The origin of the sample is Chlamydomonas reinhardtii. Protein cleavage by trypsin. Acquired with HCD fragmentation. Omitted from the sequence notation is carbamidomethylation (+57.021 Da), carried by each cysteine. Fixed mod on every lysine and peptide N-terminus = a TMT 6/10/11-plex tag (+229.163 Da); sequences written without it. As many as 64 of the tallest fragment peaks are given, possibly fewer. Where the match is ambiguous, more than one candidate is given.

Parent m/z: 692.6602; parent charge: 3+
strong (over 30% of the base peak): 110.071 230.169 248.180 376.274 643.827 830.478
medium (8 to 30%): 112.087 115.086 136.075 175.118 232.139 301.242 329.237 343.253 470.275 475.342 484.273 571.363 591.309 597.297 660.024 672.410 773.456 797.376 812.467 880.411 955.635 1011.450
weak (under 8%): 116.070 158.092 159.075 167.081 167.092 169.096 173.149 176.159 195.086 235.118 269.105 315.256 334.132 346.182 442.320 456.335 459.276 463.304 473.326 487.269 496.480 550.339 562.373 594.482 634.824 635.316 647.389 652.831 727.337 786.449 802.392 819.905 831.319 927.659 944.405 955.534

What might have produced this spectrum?
- VIETTGHMT[Phospho]AETGTYR	99%

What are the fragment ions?
  110.071 imm(H)
  230.169 tag ion
  830.478 b6
  880.411 y8-H3PO4
  1011.450 y9-H3PO4
  175.118 y1
  329.237 b1
  591.309 b9-H3PO4(2+)
  571.363 b3
  597.297 y5
  797.376 y7
  484.273 b7(2+)
  136.075 imm(Y)
  773.456 b5
  112.087 imm(R-NH3)
  812.467 b6-H2O
  301.242 a1
  672.410 b4
  167.092 GH-CO internal
  158.092 y1-NH3
  269.105 HM internal
  442.320 b2
  195.086 GH internal
  159.075 TG internal

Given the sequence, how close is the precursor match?
The theoretical value, m/z 692.6605, yields a relative error of -0.5 ppm.